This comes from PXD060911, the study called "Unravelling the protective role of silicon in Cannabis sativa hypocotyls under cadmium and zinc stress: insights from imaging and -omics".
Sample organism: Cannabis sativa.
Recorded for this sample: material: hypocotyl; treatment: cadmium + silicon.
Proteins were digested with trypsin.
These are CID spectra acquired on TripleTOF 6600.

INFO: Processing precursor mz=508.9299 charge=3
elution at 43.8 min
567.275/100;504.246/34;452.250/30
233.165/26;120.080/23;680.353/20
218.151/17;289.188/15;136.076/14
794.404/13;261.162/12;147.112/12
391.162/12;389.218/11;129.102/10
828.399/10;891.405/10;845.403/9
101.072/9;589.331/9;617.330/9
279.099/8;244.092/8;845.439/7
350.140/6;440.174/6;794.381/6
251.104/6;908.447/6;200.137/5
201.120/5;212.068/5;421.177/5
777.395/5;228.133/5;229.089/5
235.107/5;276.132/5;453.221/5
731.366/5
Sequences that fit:
1) LFQDINNLDYAAK - 99%
Calculated monoisotopic mass: 1523.7620 Da
Matched intensity: 90%
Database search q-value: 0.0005
Fragment annotation:
147.112  y1
218.151  y2
289.188  y3
452.250  y4
567.275  y5
680.353  y6
794.404  y7
908.447  y8
261.162  b2
389.218  b3
504.246  b4
617.330  b5
731.366  b6
845.403  b7
129.102  y1-H2O
200.137  y2-H2O
201.120  y2-NH3
891.405  y8-NH3
828.399  b7-NH3
233.165  a2
589.331  a5
228.133  int IN
235.107  int YA
244.092  int QD
251.104  int DY-CO
276.132  int FQ
279.099  int DY
391.162  int FQD
101.072  Imm-Q
120.080  Imm-F
136.076  Imm-Y